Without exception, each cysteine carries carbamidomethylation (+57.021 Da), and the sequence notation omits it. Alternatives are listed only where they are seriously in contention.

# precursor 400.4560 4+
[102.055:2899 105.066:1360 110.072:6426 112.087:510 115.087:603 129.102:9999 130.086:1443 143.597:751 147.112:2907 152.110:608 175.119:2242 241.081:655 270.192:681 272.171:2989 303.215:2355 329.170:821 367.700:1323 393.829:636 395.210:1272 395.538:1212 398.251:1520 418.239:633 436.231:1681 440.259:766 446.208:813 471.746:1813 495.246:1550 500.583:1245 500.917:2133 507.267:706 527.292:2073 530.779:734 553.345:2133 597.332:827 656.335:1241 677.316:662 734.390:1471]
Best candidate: VKENDAAHHEAHLK
Confidence in the match: confident
Also possible: none found
Mods: none | Calculated mass: 1597.7961 Da | Cleavages seen: 7 of 13 | Protein: Ribosomal protein L21, putative (BN1205_006195, A0A125YMU1) | Protein's organism: Toxoplasma gondii | Residues the ladder does not order: K2-D5, E10-L13
Marked peaks:
102.055: imm E
110.072: imm H
129.102: y1-H2O
130.086: y1-NH3
147.112: y1
367.700: y6++
436.231: y7++
471.746: y8++
500.583: y13+++
500.917: y13+++ isotope
507.267: y9++
597.332: y5
677.316: y12-H2O++
734.390: y6
Probable co-eluting peptide: RIQEEQDKR [z=3] - y1 175.119, b2 270.192, y2 303.215, b3 398.251, y3 418.239, b4 527.292, b5 656.335

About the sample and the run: Source species: Toxoplasma gondii RH. Sample details: strain: RH Δku80 TATi; material: tachyzoites; treatment: biotin; dose: 150 µM; time: 24 h; medium: ED1 medium in human foreskin fibroblasts; extract: streptavidin pulldown. Protease: trypsin. The mass spectrometer was Q Exactive.